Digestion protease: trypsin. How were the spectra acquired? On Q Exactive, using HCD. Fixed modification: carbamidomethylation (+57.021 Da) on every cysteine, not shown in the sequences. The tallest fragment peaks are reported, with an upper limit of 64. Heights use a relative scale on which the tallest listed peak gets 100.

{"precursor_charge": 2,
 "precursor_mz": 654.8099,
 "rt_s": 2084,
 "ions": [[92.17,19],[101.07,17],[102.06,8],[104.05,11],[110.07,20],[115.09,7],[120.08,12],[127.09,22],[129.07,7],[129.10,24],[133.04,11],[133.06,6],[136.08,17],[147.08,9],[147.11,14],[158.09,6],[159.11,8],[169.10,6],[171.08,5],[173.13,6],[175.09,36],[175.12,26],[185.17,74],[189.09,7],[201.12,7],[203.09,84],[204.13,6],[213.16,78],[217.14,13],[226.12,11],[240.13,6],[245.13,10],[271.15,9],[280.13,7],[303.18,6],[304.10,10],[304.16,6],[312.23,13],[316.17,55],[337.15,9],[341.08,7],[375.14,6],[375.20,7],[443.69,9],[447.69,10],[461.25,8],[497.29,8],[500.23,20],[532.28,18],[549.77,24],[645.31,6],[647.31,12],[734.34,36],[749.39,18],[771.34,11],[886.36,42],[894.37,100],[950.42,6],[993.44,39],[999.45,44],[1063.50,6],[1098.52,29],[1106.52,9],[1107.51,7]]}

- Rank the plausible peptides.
  AMLVCSDAATNR
Reliability: 0.99

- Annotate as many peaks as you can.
  - 104.05: Imm-M
- 133.04: Imm-C(cam)
- 158.09: y1-NH3
- 175.09: a2
- 175.12: y1
- 203.09: b2
- 271.15: y2-H2O
- 316.17: b3
- 447.69: y8^2
- 461.25: y4
- 532.28: y5
- 647.31: y6
- 734.34: y7
- 894.37: y8
- 993.44: y9
- 1106.52: y10

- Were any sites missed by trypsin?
  No site was missed.